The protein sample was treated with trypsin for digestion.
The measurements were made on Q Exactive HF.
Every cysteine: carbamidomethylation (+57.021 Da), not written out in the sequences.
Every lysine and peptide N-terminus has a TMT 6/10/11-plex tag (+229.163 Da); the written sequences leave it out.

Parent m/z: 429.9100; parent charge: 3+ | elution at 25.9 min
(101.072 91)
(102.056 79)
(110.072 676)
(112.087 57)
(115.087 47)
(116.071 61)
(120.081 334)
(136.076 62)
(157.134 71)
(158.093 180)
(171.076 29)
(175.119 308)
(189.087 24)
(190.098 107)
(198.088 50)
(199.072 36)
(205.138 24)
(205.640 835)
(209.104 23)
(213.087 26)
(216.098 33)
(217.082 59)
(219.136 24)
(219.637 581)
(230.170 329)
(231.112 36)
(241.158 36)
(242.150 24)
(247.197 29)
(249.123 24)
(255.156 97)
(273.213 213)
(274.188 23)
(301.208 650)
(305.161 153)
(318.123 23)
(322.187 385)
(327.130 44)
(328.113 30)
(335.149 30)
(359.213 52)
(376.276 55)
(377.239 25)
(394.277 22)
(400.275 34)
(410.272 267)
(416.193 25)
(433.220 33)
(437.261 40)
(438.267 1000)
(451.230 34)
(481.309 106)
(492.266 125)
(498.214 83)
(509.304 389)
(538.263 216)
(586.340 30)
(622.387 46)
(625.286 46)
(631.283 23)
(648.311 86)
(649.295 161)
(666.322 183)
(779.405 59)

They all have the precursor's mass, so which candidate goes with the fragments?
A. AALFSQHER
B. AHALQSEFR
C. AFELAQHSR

Result: B, AHALQSEFR.

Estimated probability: 90%
Assigned peaks: 101.072 -> Imm-Q, 102.056 -> Imm-E, 110.072 -> Imm-H, 112.087 -> Imm-R-NH3, 120.081 -> Imm-F, 158.093 -> y1-NH3, 175.119 -> y1, 189.087 -> internal SE-CO, 198.088 -> internal QS-H2O, 199.072 -> internal SE-H2O, 209.104 -> internal HA, 216.098 -> internal QS, 217.082 -> internal SE, 219.637 -> b2 2+, 230.170 -> intact tag, 242.150 -> internal LQ, 255.156 -> b3 2+, 273.213 -> a1, 301.208 -> b1, 305.161 -> y2-NH3, 322.187 -> y2, 410.272 -> a2, 433.220 -> y3-H2O, 438.267 -> b2, 451.230 -> y3, 481.309 -> a3, 509.304 -> b3, 538.263 -> y4, 622.387 -> b4, 648.311 -> y5-H2O, 649.295 -> y5-NH3, 666.322 -> y5, 779.405 -> y6